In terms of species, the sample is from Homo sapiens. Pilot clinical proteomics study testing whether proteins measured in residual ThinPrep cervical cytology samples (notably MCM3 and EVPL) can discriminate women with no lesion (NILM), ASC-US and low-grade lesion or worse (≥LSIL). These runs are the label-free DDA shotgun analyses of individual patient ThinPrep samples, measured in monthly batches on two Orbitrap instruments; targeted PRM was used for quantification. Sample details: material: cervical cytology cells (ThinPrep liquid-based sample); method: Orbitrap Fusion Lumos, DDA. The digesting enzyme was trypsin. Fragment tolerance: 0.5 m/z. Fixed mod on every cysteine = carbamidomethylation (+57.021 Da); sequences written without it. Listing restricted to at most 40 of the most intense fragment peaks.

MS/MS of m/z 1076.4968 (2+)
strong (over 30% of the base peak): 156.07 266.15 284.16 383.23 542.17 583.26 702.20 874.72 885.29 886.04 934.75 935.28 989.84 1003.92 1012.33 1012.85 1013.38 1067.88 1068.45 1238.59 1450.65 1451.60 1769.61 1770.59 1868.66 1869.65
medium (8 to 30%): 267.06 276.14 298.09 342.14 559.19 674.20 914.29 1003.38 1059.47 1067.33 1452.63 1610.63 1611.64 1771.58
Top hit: FQEHCPDLERQEAEVHK
Match probability: 0.99
PTMs: only the fixed ones
Chemical formula: C91H138N28O31S
Intensity explained: 64%
Bond coverage: 8 of 16
Protein: Periplakin (PPL, O60437)
Fragment annotation:
| m/z | ion |
|---|---|
| 266.15 | y2-18 |
| 276.14 | b2 |
| 284.16 | y2 |
| 383.23 | y3 |
| 542.17 | b4 |
| 583.26 | y5 |
| 674.20 | a5 |
| 702.20 | b5 |
| 874.72 | y14^2+ |
| 885.29 | b14^2+ |
| 914.29 | b7 |
| 1003.38 | b16^2+ or y16^2+ |
| 1067.88 | p-18^2+ |
| 1068.45 | p-17^2+ |
| 1238.59 | y10 |
| 1450.65 | y12 |
| 1451.60 | y12 M+1 |
| 1610.63 | y13 |
| 1611.64 | y13 M+1 |
| 1769.61 | b14 |
| 1770.59 | b14 M+1 |
| 1868.66 | b15 |
| 1869.65 | b15 M+1 |